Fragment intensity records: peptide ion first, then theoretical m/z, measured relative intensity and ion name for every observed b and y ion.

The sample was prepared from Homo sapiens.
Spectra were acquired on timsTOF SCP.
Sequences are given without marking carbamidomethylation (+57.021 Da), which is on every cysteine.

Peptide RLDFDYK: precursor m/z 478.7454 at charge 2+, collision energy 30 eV
310.18; 8 (y2) | 385.22; 31 (b3) | 425.20; 8 (y3) | 532.29; 12 (b4) |
572.27; 8 (y4) | 647.31; 100 (b5) | 687.30; 4 (y5) | 810.38; 14 (b6)

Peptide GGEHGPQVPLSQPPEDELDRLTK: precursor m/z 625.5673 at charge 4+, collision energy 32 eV
381.15; 35 (b4) | 430.21; 86 (b9 2+) | 438.17; 64 (b5) | 530.26; 75 (b11 2+) |
535.23; 73 (b6) | 608.31; 70 (y10 2+) | 632.37; 40 (y5) | 656.84; 70 (y11 2+) |
663.28; 69 (b7) | 720.87; 100 (y12 2+) | 745.46; 26 (y6) | 762.35; 67 (b8) |
764.39; 68 (y13 2+) | 859.41; 88 (b9) | 869.45; 84 (y15 2+) | 874.50; 66 (y7) |
972.49; 59 (b10) | 1215.62; 72 (y10) | 1312.67; 25 (y11)

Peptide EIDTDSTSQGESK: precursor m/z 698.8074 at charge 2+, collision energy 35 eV
234.14; 45 (y2) | 243.13; 41 (b2) | 358.16; 52 (b3) | 363.19; 27 (y3) |
420.21; 78 (y4) | 459.21; 100 (b4) | 548.27; 36 (y5) | 574.24; 33 (b5) |
635.30; 32 (y6) | 736.35; 95 (y7) | 823.38; 25 (y8) | 849.35; 26 (b8) |
938.41; 55 (y9) | 1039.45; 39 (y10) | 1154.48; 26 (y11) | 1267.56; 16 (y12)